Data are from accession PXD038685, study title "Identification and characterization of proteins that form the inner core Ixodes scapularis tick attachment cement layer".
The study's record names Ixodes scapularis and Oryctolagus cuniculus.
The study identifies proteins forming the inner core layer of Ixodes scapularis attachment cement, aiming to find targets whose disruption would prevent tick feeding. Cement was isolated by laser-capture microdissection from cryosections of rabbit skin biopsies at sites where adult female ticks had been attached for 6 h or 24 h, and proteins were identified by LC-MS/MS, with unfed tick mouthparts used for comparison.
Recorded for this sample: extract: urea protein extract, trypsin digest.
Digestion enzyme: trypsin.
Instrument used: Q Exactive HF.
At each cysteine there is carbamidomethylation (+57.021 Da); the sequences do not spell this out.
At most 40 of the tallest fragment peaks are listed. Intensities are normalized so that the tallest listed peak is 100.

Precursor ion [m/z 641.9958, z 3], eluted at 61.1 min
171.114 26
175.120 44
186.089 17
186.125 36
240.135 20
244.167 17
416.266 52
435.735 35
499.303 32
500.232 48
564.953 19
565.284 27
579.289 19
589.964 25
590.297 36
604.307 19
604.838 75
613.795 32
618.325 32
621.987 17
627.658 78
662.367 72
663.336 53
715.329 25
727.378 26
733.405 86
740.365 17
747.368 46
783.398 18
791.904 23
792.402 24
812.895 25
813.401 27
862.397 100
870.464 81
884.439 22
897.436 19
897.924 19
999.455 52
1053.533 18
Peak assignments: 862.397 [y7] | 663.336 [y11++] | 999.455 [y8] | 416.266 [y3] | 500.232 [y8++] | 747.368 [y6] | 175.120 [y1] | 590.297 [y15+++ isotope] | 186.125 [a2] | 618.325 [y5] | 613.795 [y10++] | 727.378 [y12++] | 589.964 [y15+++] | 792.402 [y13++ isotope] | 791.904 [y13++] | 884.439 [y15++]
ID: [+43.0058]-LGQEKVNLHDESDLQR
Assignment confidence: 75%
Next best: LGQEK[+43.0058]VNLHDESDLQR (confidence 10%)
Positional isomers that this scan does not fully resolve.